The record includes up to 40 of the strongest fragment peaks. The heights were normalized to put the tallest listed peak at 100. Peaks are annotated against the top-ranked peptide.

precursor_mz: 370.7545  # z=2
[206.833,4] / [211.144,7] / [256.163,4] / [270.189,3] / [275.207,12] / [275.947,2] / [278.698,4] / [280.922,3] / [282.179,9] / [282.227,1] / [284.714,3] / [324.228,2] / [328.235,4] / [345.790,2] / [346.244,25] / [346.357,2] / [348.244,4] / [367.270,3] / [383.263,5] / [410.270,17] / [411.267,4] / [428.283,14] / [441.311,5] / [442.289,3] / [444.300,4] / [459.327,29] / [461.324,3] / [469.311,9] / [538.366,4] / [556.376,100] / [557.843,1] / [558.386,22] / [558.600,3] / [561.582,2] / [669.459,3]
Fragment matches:
- y2 +KK, 275.21
- y3 +A, 346.24
- y4 +L, 459.33
- y5 +P, 556.38
- y5++, 278.70
- y6 +L, 669.46
- b3 +ALP, 282.18
- y3-H2O, 328.24
- int. LP, 211.14
- int. LPL, 324.23
Top candidate: ALPLAKK [confident, 98%]
Formula: C35H65N9O8 | Theoretical neutral mass: 739.4956 Da | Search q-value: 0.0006 | Measured neutral mass: 739.494 Da

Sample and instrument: The protease used was trypsin. Data acquired on timsTOF Pro.